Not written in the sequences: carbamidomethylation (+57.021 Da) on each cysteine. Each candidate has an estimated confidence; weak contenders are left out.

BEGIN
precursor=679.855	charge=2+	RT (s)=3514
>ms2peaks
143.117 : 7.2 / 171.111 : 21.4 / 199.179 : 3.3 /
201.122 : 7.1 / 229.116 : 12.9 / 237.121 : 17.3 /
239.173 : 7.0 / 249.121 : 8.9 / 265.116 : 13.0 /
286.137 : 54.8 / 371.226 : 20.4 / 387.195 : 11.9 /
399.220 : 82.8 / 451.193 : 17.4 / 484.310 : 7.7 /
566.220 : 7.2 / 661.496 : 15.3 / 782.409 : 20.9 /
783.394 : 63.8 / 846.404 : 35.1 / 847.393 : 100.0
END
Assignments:
451.193,y3 +M[+15.9949]Q[+0.9840]R
566.220,y4 +N[+0.9840]
847.393,y7 +PAL
171.111,b2 +IG
399.220,b4 +LD
387.195,y3-CH4SO
783.394,y7-CH4SO
143.117,a2
371.226,a4
201.122,internal LD-CO
229.116,internal LD
286.137,internal GLD
Best candidate: IGLDLPALN[+0.9840]M[+15.9949]Q[+0.9840]R
How sure: 85%
PTMs: deamidation on N9, oxidation on M10 and deamidation on Q11 | Elemental formula: C58H99N15O20S | Theoretical neutral mass: 1357.6912 Da | Matched intensity: 76% | Bond coverage: 5 of 11 | Protein: Myeloperoxidase (MPO, P05164) | Protein's organism: Homo sapiens | Precursor neutral mass: 1357.695 Da

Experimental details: Sample organism: Homo sapiens. The enzyme used for digestion was trypsin. The instrument was Q Exactive.